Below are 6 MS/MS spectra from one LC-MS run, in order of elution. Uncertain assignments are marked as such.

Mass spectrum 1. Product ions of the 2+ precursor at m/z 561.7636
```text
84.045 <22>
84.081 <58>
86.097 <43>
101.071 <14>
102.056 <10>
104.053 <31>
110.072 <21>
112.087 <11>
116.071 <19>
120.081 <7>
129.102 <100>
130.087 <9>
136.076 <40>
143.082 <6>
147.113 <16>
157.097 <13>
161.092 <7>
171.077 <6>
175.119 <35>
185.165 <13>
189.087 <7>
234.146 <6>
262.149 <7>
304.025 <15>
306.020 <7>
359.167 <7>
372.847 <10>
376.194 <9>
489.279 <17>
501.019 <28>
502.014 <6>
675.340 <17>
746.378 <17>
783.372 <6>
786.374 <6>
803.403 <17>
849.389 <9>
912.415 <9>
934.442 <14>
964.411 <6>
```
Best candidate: STMQE[Carbamidomethyl]LNSR, more likely than not, 75%
Fragment annotation: immonium L/I at 86.097; y1 at 175.119; immonium M at 104.053; immonium Q-NH3 at 84.045; y6 at 803.403; y4 at 489.279; y5 at 675.340; immonium Q at 101.071; y7 at 934.442; immonium R-NH3 at 112.087; y3 at 376.194; y3-NH3 at 359.167; y2 at 262.149; b2 at 189.087; a2 at 161.092; b2-H2O at 171.077; y6-NH3 at 786.374

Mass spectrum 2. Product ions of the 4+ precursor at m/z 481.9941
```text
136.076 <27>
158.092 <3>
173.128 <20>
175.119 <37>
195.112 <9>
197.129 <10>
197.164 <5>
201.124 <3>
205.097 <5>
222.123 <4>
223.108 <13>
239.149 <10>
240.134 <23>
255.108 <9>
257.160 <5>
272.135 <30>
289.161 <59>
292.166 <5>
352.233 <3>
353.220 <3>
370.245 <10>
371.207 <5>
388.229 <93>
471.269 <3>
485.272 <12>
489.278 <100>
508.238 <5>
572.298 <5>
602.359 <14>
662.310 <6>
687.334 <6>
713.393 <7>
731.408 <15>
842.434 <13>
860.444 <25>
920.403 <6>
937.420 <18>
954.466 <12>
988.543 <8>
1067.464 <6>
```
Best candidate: KQLN[Deamidated]SDSYKEELTVNR, almost certain, 99%
Mods: deamidation on N4; Monoisotopic mass: 1923.9538 Da; Mass error: -3.4 ppm; Bond coverage: 13 of 15
Fragment annotation: y4 at 489.278; y3 at 388.229; y2 at 289.161; y1 at 175.119; y2-NH3 at 272.135; immonium Y at 136.076; y7 at 860.444; b2-NH3 at 240.134; int. TV-CO at 173.128; b8 at 937.420; y6 at 731.408; y5 at 602.359; y7-H2O at 842.434; b4 at 485.272; b3 at 370.245; b2-H2O at 239.149; y8 at 988.543; y6-H2O at 713.393; b6 at 687.334; b8-NH3 at 920.403; b11^2 at 662.310; int. YK at 292.166; y3-NH3 at 371.207; int. SYKE at 508.238; b5 at 572.298; b2 at 257.160; y1-NH3 at 158.092; int. TV at 201.124; b3-H2O at 352.233; b3-NH3 at 353.220; y4-H2O at 471.269

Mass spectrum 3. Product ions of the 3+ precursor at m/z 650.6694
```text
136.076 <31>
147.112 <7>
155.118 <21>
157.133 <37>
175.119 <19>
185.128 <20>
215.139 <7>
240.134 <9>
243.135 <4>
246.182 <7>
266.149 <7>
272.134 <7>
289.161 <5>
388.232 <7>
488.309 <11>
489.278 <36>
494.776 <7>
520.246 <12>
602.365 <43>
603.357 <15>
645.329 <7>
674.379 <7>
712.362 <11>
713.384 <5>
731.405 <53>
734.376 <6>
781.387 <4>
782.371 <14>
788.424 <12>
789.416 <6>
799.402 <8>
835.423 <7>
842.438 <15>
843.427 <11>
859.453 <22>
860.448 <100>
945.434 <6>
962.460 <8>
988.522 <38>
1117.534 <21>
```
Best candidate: [Delta:H(2)C(2)]-KQLNSDSYKEELTVNR, highly likely, 90%
Mods: an acetaldehyde adduct on the N-terminus; Monoisotopic mass: 1948.9854 Da; Mass error: +0.5 ppm; Bond coverage: 11 of 15
Fragment annotation: y7 at 860.448; y6 at 731.405; y5 at 602.365; y4 at 489.278; immonium Y at 136.076; b1 at 155.118; y1 at 175.119; y7-H2O at 842.438; b7-NH3 at 782.371; y7-NH3 at 843.427; b6 at 712.362; b8 at 962.460; b7 at 799.402; y2-NH3 at 272.134; int. LT at 215.139; y8^2 at 494.776; y3 at 388.232; b2-NH3 at 266.149; b8-NH3 at 945.434; y2 at 289.161; int. EL at 243.135; b7-H2O at 781.387

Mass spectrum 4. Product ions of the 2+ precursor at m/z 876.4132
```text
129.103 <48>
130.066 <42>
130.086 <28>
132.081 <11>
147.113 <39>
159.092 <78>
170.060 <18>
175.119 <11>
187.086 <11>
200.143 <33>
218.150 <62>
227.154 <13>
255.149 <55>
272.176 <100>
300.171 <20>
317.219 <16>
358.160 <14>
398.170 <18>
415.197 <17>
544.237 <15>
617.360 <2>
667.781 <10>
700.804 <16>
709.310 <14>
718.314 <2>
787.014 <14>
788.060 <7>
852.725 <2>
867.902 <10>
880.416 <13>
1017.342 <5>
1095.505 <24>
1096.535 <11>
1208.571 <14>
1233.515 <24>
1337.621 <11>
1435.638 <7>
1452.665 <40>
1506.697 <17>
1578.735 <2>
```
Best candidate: WLDELNTHSDTTVAK with a sodium ion in place of a proton (+21.982 Da) (unlocalised), highly likely, 90%
Source protein: Ras-related protein RABA5c (RABA5C, P28187); Position in protein: 106-120
Fragment annotation: a2 at 272.176; immonium W at 159.092; y2 at 218.150; y1-H2O at 129.103; y13 at 1452.665; y1 at 147.113; y1-NH3 at 130.086; b10 at 1233.515; y10 at 1095.505; b2 at 300.171; b3 at 415.197; y3 at 317.219; b4 at 544.237; b12-H2O^2 at 709.310; int. LDE at 358.160; y11 at 1208.571; y8 at 880.416; y12 at 1337.621; prec-NH3^2 at 867.902; b11^2 at 667.781; b12^2 at 718.314

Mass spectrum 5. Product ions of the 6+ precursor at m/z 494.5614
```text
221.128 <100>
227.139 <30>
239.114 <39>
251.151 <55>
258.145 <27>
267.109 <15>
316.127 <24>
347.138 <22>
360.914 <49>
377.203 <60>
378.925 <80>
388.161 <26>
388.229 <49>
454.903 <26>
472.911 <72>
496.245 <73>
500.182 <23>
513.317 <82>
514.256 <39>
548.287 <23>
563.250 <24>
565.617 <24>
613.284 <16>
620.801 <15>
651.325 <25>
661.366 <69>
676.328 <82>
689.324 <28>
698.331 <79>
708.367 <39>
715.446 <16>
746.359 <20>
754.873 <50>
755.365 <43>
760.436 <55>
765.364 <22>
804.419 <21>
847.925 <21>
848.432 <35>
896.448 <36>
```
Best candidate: SNWEAGNTFTC[Carbamidomethyl]SVLHE[Carbamidomethyl]GLHNHHTEK, less likely, 15% or SNWEAGNTFTC[Carbamidomethyl]SVLHEGLH[Carbamidomethyl]NHHTEK, less likely, 10% or SNWEAGNTFTC[Carbamidomethyl]SVLH[Carbamidomethyl]EGLHNHHTEK, less likely, 10%
Positional isomers that this scan does not fully resolve.
Fragment annotation for the leading candidate: y11^2 at 698.331; y4-H2O at 496.245; y3 at 377.203; y12^2 at 754.873; y4 at 514.256; y14^2 M+1 at 848.432; y11-H2O^2 at 689.324; y2-H2O at 258.145; b3 at 388.161; y5 at 651.325; y14^3 at 565.617; b4-NH3 at 500.182; y6 at 765.364; int. C[Carbamidomethyl]SV at 347.138; y14^2 at 847.925; y13^2 at 804.419; y12-NH3^2 at 746.359; y10-H2O^2 at 620.801

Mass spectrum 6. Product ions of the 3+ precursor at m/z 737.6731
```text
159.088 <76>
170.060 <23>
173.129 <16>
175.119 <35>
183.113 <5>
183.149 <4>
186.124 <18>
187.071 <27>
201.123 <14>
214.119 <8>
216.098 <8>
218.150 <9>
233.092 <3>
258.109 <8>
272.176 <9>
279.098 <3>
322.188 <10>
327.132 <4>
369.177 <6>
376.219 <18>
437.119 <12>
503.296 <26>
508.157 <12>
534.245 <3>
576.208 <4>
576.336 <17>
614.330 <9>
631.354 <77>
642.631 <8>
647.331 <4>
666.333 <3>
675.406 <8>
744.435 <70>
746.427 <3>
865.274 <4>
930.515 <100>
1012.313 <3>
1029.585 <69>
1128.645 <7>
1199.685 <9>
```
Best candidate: DAAC[Carbamidomethyl]SAC[Carbamidomethyl]EM[Oxidation]AVVWIQSQLR, almost certain, 99%
Mods: carbamidomethylation on C4, carbamidomethylation on C7 and oxidation on M9; Monoisotopic mass: 2209.9918 Da; Mass error: +2.5 ppm; Bond coverage: 12 of 18; Termini: one end was not made by the enzyme
Fragment annotation: y7 at 930.515; y5 at 631.354; y6 at 744.435; y8 at 1029.585; y1 at 175.119; b2 at 187.071; y4 at 503.296; int. AC[Carbamidomethyl]EM[Oxidation] at 508.157; y10 at 1199.685; y5-NH3 at 614.330; b3 at 258.109; int. QS at 216.098; y9 at 1128.645; b6 at 576.208; b8 at 865.274; b9 at 1012.313

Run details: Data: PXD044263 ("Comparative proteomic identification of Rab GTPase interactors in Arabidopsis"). Sample organism: Arabidopsis thaliana. Sample conditions: strain: Col-0; material: roots; treatment: naphthyl acetic acid; dose: 5 µM; time: 3 days after treatment (17 days growth); medium: 0.3x Murashige and Skoog, 1% sucrose, liquid; extract: anti-GFP co-immunoprecipitation of crosslinked microsomes. Proteolytic enzyme: trypsin. The instrument in this experiment was Q Exactive.